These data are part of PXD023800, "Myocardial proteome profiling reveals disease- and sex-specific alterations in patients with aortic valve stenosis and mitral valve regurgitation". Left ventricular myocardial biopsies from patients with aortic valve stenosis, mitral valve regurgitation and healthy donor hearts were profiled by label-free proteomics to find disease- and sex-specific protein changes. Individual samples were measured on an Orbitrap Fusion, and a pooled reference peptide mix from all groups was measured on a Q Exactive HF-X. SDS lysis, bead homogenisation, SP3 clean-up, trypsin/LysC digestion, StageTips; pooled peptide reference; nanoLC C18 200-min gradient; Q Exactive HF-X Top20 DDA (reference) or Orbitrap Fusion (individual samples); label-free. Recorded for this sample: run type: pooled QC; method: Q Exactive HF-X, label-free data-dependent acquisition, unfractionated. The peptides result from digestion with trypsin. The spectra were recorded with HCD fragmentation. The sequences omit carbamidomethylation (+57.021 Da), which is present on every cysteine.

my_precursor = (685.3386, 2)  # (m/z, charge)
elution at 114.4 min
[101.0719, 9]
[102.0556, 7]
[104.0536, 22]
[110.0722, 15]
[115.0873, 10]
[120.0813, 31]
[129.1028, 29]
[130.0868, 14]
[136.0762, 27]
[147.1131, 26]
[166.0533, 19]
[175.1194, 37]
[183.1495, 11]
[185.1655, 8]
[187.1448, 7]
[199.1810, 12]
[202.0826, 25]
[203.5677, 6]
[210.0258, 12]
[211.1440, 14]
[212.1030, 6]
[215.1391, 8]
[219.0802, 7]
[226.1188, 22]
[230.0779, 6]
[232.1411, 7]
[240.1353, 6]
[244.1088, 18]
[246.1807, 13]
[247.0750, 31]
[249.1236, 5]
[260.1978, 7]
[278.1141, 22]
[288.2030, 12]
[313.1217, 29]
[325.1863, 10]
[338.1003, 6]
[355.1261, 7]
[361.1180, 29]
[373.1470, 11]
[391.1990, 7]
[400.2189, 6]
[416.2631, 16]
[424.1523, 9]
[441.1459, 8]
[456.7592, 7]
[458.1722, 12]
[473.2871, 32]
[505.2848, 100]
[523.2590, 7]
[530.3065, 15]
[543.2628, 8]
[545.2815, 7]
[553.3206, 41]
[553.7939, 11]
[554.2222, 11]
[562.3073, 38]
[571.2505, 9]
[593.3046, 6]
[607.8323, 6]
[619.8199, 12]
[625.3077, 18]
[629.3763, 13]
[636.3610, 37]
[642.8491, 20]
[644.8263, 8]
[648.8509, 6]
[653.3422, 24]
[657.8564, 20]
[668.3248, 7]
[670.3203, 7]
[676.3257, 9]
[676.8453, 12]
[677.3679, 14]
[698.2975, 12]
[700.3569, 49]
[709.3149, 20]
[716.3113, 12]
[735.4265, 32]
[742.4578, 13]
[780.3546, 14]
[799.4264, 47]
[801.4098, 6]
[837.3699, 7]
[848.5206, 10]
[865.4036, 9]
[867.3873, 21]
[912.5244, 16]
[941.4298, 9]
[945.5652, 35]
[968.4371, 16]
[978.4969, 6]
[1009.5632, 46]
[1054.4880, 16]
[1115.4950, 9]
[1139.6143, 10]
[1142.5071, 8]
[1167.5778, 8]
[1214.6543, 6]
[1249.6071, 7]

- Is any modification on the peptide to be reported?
  Yes, this peptide has oxidation on M7.

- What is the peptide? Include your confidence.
  1. MDNPLVM[Oxidation]HQLR	99%

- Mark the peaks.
  101.0719 is imm(Q), 104.0536 is imm(M), 110.0722 is imm(H), 175.1194 is y1, 219.0802 is a2, 247.0750 is b2, 288.2030 is y2, 325.1863 is int(NPL), 361.1180 is b3, 400.2189 is y6^2, 416.2631 is y3, 441.1459 is b4-NH3, 456.7592 is y7^2, 458.1722 is b4, 473.2871 is y8-CH4SO^2, 505.2848 is y8^2, 530.3065 is y9-CH4SO^2, 543.2628 is a5, 553.3206 is y4, 553.7939 is y9-NH3^2, 562.3073 is y9^2, 571.2505 is b5, 619.8199 is y10^2, 636.3610 is y5-CH4SO, 653.3422 is prec-CH4SO^2, 670.3203 is b6, 700.3569 is y5, 735.4265 is y6-CH4SO, 799.4264 is y6, 945.5652 is y8-CH4SO, 1009.5632 is y8